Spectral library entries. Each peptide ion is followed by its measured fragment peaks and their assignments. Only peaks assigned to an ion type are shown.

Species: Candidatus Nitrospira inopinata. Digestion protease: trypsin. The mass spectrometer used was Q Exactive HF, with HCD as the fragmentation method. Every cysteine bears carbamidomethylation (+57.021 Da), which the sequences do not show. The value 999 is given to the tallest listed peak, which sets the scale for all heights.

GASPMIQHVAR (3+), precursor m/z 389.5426
<peaks>
84.045 (89) "imm Q-NH3";
86.097 (268) "imm L/I";
101.072 (999) "a2";
104.054 (470) "imm M";
110.072 (370) "imm H";
129.066 (658) "b2";
157.098 (313) "int(SP-CO)";
167.082 (130) "int(SP-H2O)";
175.119 (444) "y1";
185.092 (179) "int(SP)";
201.106 (523) "int(PM-CO)";
216.099 (171) "b3";
217.137 (353) "int(MI-CO)";
229.101 (459) "int(PM)";
237.135 (71) "int(HV)";
241.646 (185) "y4++";
245.133 (70) "int(MI)";
246.157 (403) "y2";
297.161 (166) "y5-NH3++";
298.123 (123) "int(SPM-H2O)";
305.675 (87) "y5++";
316.133 (94) "int(SPM)";
317.845 (680) "y8+++";
342.186 (108) "int(PMI)";
345.225 (441) "y3";
362.217 (300) "y6++";
427.738 (502) "y7++";
470.245 (64) "int(PMIQ)";
476.264 (433) "y8++";
482.284 (740) "y4";
593.317 (140) "y5-NH3";
610.343 (862) "y5";
723.427 (696) "y6";
854.468 (420) "y7"
</peaks>
Estimated probability: 99%

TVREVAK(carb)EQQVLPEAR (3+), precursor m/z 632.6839
<peaks>
173.129 (102) "a2";
175.119 (263) "y1";
236.630 (143) "y4++";
240.098 (229) "int(EQ-H2O)";
246.157 (431) "y2";
257.125 (66) "int(QQ)";
258.109 (99) "int(EQ)";
357.225 (49) "b3";
375.198 (47) "y3";
397.730 (51) "y7-H2O++";
455.226 (136) "y4-NH3";
461.761 (69) "y8-H2O++";
470.249 (71) "b8-NH3++";
472.253 (994) "y4";
486.269 (72) "b4";
534.279 (49) "b9-NH3++";
557.344 (54) "a5";
585.337 (999) "b5";
598.309 (87) "b10-NH3++";
628.380 (58) "a6";
656.374 (395) "b6";
684.405 (707) "y6";
795.439 (137) "y7-NH3";
810.449 (338) "b7-NH3";
812.464 (418) "y7";
827.476 (152) "b7";
923.496 (115) "y8-NH3";
939.491 (229) "b8-NH3";
956.518 (170) "b8";
1067.549 (81) "b9-NH3";
1069.566 (57) "y9";
1084.576 (73) "b9";
1195.609 (52) "b10-NH3"
</peaks>
Estimated probability: 90%